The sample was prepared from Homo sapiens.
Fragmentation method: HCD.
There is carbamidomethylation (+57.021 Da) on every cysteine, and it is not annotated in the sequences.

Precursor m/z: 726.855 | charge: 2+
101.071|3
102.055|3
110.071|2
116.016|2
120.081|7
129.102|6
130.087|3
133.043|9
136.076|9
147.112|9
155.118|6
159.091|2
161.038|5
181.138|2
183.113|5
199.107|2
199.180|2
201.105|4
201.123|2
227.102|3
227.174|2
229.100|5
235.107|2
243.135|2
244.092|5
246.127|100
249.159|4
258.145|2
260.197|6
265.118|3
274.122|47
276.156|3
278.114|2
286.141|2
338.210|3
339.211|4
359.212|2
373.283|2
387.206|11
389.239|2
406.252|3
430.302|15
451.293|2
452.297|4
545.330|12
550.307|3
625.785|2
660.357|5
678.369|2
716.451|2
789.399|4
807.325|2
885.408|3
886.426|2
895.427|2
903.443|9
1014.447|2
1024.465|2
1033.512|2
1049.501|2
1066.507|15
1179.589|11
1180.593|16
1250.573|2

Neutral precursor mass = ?
1451.695 Da, found by subtracting 1.00728 from the m/z and multiplying the difference by 2.

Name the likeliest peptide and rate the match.
CIIYNEDN[Deamidated]GIIK, near certain

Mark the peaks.
147.112 -> y1, 260.197 -> y2, 373.283 -> y3, 430.302 -> y4, 545.330 -> y5, 660.357 -> y6, 789.399 -> y7, 903.443 -> y8, 1066.507 -> y9, 1179.589 -> y10, 274.122 -> b2, 387.206 -> b3, 129.102 -> y1-18, 130.087 -> y1-17, 133.043 -> a1, 246.127 -> a2, 359.212 -> a3, 199.180 -> int II-28, 227.174 -> int II, 244.092 -> int NE, 278.114 -> int YN, 286.141 -> int N[Deamidated]GI, 102.055 -> imm(E), 136.076 -> imm(Y), 1180.593 -> y10+i

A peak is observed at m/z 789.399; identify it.
Peak m/z 789.399 -> y7: the last 7 residues (EDNGIIK), charge 1+.

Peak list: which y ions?
y1, y2, y3, y4, y5, y6, y7, y8, y9 and y10.